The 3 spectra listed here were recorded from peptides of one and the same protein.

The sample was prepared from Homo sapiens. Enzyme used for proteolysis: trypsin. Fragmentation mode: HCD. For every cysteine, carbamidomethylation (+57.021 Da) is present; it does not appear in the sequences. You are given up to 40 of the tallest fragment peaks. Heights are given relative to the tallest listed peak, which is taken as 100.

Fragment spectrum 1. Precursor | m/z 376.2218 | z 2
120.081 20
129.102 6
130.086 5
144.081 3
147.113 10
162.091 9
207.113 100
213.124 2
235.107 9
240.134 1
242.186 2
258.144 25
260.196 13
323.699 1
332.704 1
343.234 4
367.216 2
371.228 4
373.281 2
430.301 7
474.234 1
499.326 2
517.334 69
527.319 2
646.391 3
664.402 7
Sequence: SFSGLIK - confident
Matched peaks: y(1) = 147.113 | y(2) = 260.196 | y(3) = 373.281 | y(4) = 430.301 | y(5) = 517.334 | y(6) = 664.402 | y(6)^2 = 332.704 | b(2) = 235.107 | y(1)-18 = 129.102 | y(1)-17 = 130.086 | y(2)-18 = 242.186 | y(5)-18 = 499.326 | y(6)-18 = 646.391 | y(6)-18^2 = 323.699 | b(5)-18 = 474.234 | a(2) = 207.113 | p-18^2 = 367.216 | int(SGL-18) = 240.134 | int(SGL) = 258.144 | int(SGLI) = 371.228 | imm F = 120.081

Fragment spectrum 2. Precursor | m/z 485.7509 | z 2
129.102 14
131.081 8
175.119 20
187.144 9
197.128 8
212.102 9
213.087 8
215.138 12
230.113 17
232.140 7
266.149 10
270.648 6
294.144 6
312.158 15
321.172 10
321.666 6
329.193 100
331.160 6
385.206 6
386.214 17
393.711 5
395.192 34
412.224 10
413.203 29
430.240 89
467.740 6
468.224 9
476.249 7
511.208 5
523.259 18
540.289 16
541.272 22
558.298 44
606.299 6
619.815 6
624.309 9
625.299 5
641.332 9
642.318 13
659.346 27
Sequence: (pyro)-QSLTQTPGR - confident
Matched peaks: y(1) = 175.119 | y(2) = 232.140 | y(3) = 329.193 | y(4) = 430.240 | y(5) = 558.298 | y(6) = 659.346 | b(3) = 312.158 | b(4) = 413.203 | y(5)-18 = 540.289 | y(5)-18^2 = 270.648 | y(6)-18 = 641.332 | y(6)-18^2 = 321.172 | y(6)-17^2 = 321.666 | b(3)-18 = 294.144 | b(4)-18 = 395.192 | a(4) = 385.206 | int(LT-28) = 187.144 | int(LT-18) = 197.128 | int(TQ-18) = 212.102 | int(LT) = 215.138 | int(TQ) = 230.113 | int(TQT) = 331.160

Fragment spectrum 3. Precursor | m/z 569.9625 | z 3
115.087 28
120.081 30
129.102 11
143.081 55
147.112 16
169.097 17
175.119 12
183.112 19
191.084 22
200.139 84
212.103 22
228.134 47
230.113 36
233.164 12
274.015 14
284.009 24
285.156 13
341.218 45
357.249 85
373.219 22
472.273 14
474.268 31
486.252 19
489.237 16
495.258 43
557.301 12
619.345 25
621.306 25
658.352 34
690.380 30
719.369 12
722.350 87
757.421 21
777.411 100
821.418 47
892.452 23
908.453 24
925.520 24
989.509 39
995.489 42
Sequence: NLLFSGSPAVTM(ox)TPTR - confident
Matched peaks: y(1) = 175.119 | y(3) = 373.219 | y(4) = 474.268 | y(5) = 621.306 | y(6) = 722.350 | y(7) = 821.418 | y(8) = 892.452 | y(9) = 989.509 | y(9)^2 = 495.258 | b(2) = 228.134 | b(3) = 341.218 | b(7) = 719.369 | y(5)-64 = 557.301 | y(6)-64 = 658.352 | y(7)-64 = 757.421 | y(9)-18^2 = 486.252 | a(2) = 200.139 | int(PA) = 169.097 | imm F = 120.081

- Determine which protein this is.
  Rho GTPase-activating protein 19 (ARHGAP19, Q14CB8).

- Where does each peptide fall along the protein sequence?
  QSLTQTPGR (399-407), SFSGLIK (422-428), NLLFSGSPAVTMTPTR (464-479).

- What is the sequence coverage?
  Out of 494 residues, 32; that is 6%.